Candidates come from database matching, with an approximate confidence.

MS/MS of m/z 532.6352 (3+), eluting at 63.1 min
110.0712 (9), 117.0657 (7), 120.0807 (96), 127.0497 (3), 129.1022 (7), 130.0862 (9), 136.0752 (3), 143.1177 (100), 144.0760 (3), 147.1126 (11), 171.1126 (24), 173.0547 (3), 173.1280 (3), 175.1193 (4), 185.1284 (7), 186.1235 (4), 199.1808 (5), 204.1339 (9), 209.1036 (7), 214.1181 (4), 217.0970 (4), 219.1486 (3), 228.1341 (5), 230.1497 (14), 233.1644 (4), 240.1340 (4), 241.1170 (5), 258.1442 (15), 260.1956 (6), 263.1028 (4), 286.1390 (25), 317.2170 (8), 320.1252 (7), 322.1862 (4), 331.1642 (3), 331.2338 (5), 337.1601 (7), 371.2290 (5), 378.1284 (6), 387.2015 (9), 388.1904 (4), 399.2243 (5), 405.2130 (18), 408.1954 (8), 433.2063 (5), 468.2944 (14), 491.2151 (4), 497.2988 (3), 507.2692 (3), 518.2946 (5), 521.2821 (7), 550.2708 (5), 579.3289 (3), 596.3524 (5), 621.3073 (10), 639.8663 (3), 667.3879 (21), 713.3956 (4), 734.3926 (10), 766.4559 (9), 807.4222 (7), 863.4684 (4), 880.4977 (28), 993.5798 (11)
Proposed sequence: AVFN[Deamidated]GLINVAQHAIK
Match confidence: 98%
Modifications: deamidation on N4
Formula: C73H118N20O20
Theoretical neutral mass: 1594.8831 Da
Mass error: +0.4 ppm
Share of listed intensity explained: 74%
Bond coverage: 12 of 14
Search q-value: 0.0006
Protein: Iron-sulfur cluster assembly protein SufD (sufD, P77689)
Order not shown by the fragments: A1-V2, G5-L6
Annotation:
imm. H 110.07
imm. F 120.08
y1-H2O 129.10
y1-NH3 130.09
a2 143.12
y1 147.11
b2 171.11
int(N[Deamidated]G) 173.05
int(AI) 185.13
int(NV-CO) 186.12
int(HA) 209.10
int(NV) 214.12
int(IN) 228.13
y2 260.20
int(FN[Deamidated]) 263.10
int(N[Deamidated]GL) 286.14
int(FN[Deamidated]G) 320.13
int(HAI) 322.19
y3 331.23
int(AQH) 337.16
int(N[Deamidated]GLI) 399.22
a4 405.21
int(AQHA) 408.20
b4 433.21
y4 468.29
y9²⁺ 497.30
y5-NH3 579.33
y5 596.35
y12²⁺ 639.87
y6 667.39
y13²⁺ 713.40
y7 766.46
y8-NH3 863.47
y8 880.50
y9 993.58

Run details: Source organism: Escherichia coli. The digesting enzyme was trypsin. Instrument used: Q Exactive. Fragmentation used: HCD.